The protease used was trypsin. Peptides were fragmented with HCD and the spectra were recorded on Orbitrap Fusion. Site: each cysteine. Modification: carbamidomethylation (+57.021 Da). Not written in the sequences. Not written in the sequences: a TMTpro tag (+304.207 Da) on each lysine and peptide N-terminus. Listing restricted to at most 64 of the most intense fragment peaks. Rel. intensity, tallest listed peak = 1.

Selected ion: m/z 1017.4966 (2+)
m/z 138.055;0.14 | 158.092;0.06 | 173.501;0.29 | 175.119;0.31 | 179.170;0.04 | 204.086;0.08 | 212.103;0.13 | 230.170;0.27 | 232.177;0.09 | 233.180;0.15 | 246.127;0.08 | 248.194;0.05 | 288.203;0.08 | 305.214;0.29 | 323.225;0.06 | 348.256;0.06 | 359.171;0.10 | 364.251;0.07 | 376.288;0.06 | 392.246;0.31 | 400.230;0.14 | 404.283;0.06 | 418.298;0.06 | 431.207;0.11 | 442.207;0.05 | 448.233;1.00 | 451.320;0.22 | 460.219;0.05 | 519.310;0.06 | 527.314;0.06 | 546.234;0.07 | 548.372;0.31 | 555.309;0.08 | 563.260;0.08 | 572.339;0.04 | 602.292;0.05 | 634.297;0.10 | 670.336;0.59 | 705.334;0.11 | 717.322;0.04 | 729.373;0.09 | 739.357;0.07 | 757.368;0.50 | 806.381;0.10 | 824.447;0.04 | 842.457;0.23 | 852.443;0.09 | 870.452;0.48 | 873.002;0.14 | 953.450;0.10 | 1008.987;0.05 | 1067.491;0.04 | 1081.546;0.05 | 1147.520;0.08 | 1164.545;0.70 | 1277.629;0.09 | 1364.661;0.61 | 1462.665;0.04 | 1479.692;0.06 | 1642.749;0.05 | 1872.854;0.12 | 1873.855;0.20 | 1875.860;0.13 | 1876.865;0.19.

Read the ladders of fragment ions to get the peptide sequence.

Taking the precursor at m/z 1017.4966 with its charge of 2+, we get a neutral mass of 2032.979 Da.

We read the y series from the C-terminus, starting from water plus a proton (19.018):
y1 175.119: +156.101 = R
y2 288.203: +113.084 = L/I
y3 448.233: +160.030 = C(+57.02)
y4 563.260: +115.027 = D
y5 634.297: +71.037 = A
y6 705.334: +71.037 = A
y7 806.381: +101.047 = T
y8 953.450: +147.069 = F
y9 1067.491: +114.041 = N
y10 1164.545: +97.054 = P
y11 1277.629: +113.084 = L/I
y12 1364.661: +87.032 = S
y13 1479.692: +115.031 = D
y14 1642.749: +163.057 = Y
Mass difference, last y ion to MH+: 391.24 = S with the terminal +304.21

In the b series, reading runs from the N-terminus and begins at a proton (1.007):
b1 392.246: +391.239 = S with the terminal +304.21
b2 555.309: +163.063 = Y
b3 670.336: +115.027 = D
b4 757.368: +87.032 = S
b5 870.452: +113.084 = L/I
b7 1081.546: +211.094 = a gap that could be N + P

The match is SYDSLPNFTAADCLR (calculated mass 2032.985 Da). The mass differences alone cannot distinguish L from I.

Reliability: very strong
Fragment matches:
158.092,y1-NH3
175.119,y1
212.103,internal PN
288.203,y2
305.214,tag ion
359.171,internal PNF
364.251,a1
392.246,b1
431.207,y3-NH3
448.233,y3
460.219,internal PNFT
527.314,a2
546.234,y4-NH3
555.309,b2
563.260,y4
602.292,internal PNFTAA
634.297,y5
670.336,b3
705.334,y6
729.373,a4
739.357,b4-H2O
757.368,b4
806.381,y7
842.457,a5
852.443,b5-H2O
870.452,b5
953.450,y8
1008.987,p-NH3++
1067.491,y9
1081.546,b7
1147.520,y10-NH3
1164.545,y10
1277.629,y11
1364.661,y12
1462.665,y13-NH3
1479.692,y13
1642.749,y14